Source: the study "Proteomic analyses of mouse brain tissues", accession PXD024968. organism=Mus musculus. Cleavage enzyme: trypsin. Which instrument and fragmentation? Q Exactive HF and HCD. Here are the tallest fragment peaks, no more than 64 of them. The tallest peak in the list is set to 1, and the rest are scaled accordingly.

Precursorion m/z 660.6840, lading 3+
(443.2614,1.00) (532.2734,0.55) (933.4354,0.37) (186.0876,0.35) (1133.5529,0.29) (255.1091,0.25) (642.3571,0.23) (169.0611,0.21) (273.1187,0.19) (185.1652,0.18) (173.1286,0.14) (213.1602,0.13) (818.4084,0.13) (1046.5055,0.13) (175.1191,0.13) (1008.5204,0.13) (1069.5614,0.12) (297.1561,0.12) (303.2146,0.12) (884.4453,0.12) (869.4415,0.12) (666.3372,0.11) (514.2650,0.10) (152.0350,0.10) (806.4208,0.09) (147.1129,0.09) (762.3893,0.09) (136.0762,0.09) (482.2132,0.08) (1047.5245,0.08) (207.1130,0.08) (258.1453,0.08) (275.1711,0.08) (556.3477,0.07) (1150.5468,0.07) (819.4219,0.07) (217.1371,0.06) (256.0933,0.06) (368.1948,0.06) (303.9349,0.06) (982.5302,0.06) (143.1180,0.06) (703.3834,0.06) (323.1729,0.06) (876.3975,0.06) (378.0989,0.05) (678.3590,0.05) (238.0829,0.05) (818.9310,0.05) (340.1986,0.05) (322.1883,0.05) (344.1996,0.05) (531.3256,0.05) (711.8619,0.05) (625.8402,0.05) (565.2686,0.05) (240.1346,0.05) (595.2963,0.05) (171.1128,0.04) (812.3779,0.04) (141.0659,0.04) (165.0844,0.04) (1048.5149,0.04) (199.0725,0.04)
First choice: VIMITGDNKGTAIAIC(+47.98)RR (strong, 85%)
PTMs: trioxidation on C16
Formula: C81H146N26O27S2
Calculated monoisotopic mass: 1979.0292 Da
Mass error: +0.5 ppm
Cleavages seen: 10 of 17
Source protein: Sarcoplasmic/endoplasmic reticulum calcium ATPase 1 (Atp2a1, Q8R429)
Species: Mus musculus
Precursor neutral mass: 1979.030 Da
Order not shown by the fragments: V1-I2, G6-D7, N8-K9, G10-I13, C16-R17
Ion assignments: 175.1191 -> y1+ | 185.1652 -> a2+ | 213.1602 -> b2+ | 344.1996 -> b3+ | 482.2132 -> y3+ | 595.2963 -> y4+ | 625.8402 -> y11++ | 666.3372 -> y5+ | 711.8619 -> y13++ | 762.3893 -> y14++ | 818.9310 -> y15++ | 884.4453 -> y16++ | 1008.5204 -> y9+